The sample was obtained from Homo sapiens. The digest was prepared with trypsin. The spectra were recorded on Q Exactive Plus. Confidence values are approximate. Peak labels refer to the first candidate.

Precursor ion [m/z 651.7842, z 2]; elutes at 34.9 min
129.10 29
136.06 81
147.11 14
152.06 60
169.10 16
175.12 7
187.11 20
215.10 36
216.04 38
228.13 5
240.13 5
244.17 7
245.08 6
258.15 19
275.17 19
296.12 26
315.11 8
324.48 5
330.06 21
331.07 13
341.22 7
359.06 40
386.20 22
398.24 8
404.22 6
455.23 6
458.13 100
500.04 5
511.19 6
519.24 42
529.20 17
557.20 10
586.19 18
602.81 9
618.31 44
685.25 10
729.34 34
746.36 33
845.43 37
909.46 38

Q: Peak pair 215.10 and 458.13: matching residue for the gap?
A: The observed gap, 243.03, agrees with the residue mass of tyrosine (Y) with phosphorylation, 243.03.

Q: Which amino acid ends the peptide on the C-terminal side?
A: K, that is, lysine.

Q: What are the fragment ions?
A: y1 +K at 147.11 | y2 +Q at 275.17 | y3 +E at 404.22 | y4 +D at 519.24 | y5 +V at 618.31 | y6 +Q at 746.36 | y7 +V at 845.43 | b2 +VD at 215.10 | b3 +Y(+79.97) at 458.13 | b4 +V at 557.20 | b5 +Q at 685.25 | y1-H2O at 129.10 | y2-NH3 at 258.15 | y3-H2O at 386.20 | y6-NH3 at 729.34 | a2 at 187.11 | a4 at 529.20 | internal VQ at 228.13 | internal DE at 245.08 | internal DY(+79.97)-CO at 331.07 | internal DY(+79.97) at 359.06 | internal DY(+79.97)VQ at 586.19 | imm(Y(ph)) at 216.04

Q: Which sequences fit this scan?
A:
- VDY(+79.97)VQVDEQK - very strong, 99%

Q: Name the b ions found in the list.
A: b2, b3, b4 and b5.

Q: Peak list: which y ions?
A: y1, y2, y3, y4, y5, y6 and y7.